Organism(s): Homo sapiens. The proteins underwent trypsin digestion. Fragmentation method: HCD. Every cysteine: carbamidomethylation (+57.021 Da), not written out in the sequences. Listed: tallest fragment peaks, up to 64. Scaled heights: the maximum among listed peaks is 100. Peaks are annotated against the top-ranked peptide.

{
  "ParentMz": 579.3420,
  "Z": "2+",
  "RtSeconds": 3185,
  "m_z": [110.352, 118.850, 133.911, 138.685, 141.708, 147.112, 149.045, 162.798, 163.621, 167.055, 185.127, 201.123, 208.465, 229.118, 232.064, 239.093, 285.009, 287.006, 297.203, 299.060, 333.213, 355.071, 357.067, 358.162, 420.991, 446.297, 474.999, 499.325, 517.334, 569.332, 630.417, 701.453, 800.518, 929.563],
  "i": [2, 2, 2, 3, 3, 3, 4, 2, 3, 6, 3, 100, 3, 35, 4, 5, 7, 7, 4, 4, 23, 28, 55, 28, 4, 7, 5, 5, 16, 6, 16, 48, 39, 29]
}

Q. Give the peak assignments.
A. y1 147.11, y3 333.21, y4 446.30, y5 517.33, y6 630.42, y7 701.45, y8 800.52, y9 929.56, b2 229.12, b3 358.16, y5-18 499.33, a2 201.12, internal AL 185.13

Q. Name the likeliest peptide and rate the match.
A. DLEVALALSVK (confidence 99%)

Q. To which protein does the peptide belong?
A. RAD51-associated protein 1 (RAD51AP1, Q96B01), residues 98 to 108.

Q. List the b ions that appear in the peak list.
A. b2 and b3.

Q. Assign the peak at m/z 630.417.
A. You are looking at y6 at m/z 630.417, which corresponds to the last 6 residues (LALSVK), charge 1+.

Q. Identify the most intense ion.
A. The ion a2 accounts for m/z 201.123: the first 2 residues (DL), charge 1+, minus CO.